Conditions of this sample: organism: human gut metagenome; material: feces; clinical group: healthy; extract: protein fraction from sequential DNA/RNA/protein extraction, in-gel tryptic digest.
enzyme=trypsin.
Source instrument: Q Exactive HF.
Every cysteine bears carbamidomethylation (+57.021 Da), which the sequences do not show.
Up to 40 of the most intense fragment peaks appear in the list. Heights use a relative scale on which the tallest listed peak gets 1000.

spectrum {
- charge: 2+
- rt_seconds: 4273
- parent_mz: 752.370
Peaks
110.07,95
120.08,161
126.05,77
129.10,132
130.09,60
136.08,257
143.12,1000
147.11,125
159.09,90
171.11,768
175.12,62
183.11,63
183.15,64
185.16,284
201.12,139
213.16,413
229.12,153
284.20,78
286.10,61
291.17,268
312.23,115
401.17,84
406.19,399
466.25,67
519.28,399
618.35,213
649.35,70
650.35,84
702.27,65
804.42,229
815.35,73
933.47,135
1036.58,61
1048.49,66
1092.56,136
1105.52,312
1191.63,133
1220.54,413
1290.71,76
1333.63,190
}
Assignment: AVLDGDEWVLN[Deamidated]GSK
Posterior probability: 99%
Modified residues: deamidation on N11; Formula: C66H102N16O24; Calculated mass: 1502.7253 Da; Matched intensity: 78%; Bonds covered: 11 of 13; Order taken from the database: A1-V2, G12-S13
What each peak is: 143.12 = a(2); 171.11 = b(2); 1220.54 = y(11); 213.16 = int(VL); 406.19 = y(4); 519.28 = y(5); 1105.52 = y(10); 185.16 = int(VL-CO); 291.17 = y(3); 804.42 = y(7); 618.35 = y(6); 1333.63 = y(12); 229.12 = int(LD); 201.12 = int(LD-CO); 933.47 = y(8); 129.10 = y(1)-H2O; 147.11 = y(1); 159.09 = imm. W; 401.17 = int(LDGD); 284.20 = b(3); 1048.49 = y(9); 130.09 = y(1)-NH3